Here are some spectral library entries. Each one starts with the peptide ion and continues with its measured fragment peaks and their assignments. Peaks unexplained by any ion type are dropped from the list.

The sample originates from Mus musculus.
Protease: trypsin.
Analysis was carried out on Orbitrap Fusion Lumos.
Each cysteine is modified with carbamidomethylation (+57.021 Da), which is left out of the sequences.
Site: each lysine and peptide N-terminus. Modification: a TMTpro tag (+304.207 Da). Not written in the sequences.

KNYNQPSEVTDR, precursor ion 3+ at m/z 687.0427
    175.120|100.0% = y1
    305.217|14.2% = whole tag
    314.135|9.3% = int PSE
    426.286|9.3% = b2^2
    490.265|24.9% = y4
    507.817|9.7% = b3^2
    564.839|18.7% = b4^2
    619.309|8.2% = y5
    628.868|30.4% = b5^2
    706.349|10.8% = y6
    803.391|79.8% = y7
    914.425|10.0% = y8-NH3
    1028.474|8.6% = y9-NH3
    1045.506|17.1% = y9
    1208.567|17.3% = y10
    1322.604|19.1% = y11
Probability: 99%

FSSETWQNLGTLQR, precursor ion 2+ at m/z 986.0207
    101.072|13.9% = Imm-Q
    120.081|13.7% = Imm-F
    158.093|17.3% = y1-NH3
    159.092|37.0% = Imm-W
    175.120|100.0% = y1
    286.152|19.2% = y2-NH3
    303.178|15.6% = y2
    305.214|46.8% = whole tag
    424.289|42.9% = a1
    452.284|45.4% = b1
    539.319|23.1% = b2
    574.333|29.7% = y5
    626.355|15.0% = b3
    687.416|22.8% = y6
    755.394|41.8% = b4
    784.437|21.7% = y7-NH3
    801.467|26.2% = y7
    838.426|19.8% = b5-H2O
    856.438|43.6% = b5
    929.521|16.8% = y8
    1042.517|14.0% = b6
    1115.615|18.7% = y9
    1216.648|28.5% = y10
Probability: 99%